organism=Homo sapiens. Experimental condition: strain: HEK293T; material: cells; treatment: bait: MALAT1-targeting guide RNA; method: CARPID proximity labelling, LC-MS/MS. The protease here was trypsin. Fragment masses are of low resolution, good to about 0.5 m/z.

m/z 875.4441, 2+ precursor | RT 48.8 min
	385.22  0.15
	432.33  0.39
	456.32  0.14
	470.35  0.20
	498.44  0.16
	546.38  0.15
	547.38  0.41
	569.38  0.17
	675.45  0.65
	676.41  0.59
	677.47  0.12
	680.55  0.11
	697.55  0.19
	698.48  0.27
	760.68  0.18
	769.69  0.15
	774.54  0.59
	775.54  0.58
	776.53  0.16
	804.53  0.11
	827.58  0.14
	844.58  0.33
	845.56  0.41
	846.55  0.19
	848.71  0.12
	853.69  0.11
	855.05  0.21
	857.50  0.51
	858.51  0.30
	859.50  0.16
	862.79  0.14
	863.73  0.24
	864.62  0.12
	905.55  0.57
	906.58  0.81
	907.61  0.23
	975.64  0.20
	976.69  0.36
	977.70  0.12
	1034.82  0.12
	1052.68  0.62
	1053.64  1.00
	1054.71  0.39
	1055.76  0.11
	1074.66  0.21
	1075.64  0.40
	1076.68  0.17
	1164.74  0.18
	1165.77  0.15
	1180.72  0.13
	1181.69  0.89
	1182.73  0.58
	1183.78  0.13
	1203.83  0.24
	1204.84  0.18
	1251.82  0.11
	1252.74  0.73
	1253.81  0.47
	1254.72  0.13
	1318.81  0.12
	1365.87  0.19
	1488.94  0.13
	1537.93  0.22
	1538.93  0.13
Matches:
1) IVGDLAQ[Deamidated]FMVQN[Deamidated]GLSR (weak, 55%)
2) IVGDLAQFMVQ[Deamidated]N[Deamidated]GLSR (weak, 40%)
These differ only in where the modification sits.
Precursor neutral mass: 1748.874 Da
Peak labels (top candidate): 432.33: y4, 547.38: y5, 675.45: y6, 774.54: y7, 905.55: y8, 1052.68: y9, 1181.69: y10, 1252.74: y11, 1365.87: y12, 1537.93: y14, 769.69: y14^2, 385.22: b4, 498.44: b5, 569.38: b6, 698.48: b7, 845.56: b8, 976.69: b9, 1075.64: b10, 1203.83: b11, 1318.81: b12, 1488.94: b14, 680.55: b7-18, 827.58: b8-18, 470.35: a5, 846.55: b8 M+1, 977.70: b9 M+1, 1076.68: b10 M+1, 1182.73: y10 M+1, 1204.84: b11 M+1, 1253.81: y11 M+1, 1538.93: y14 M+1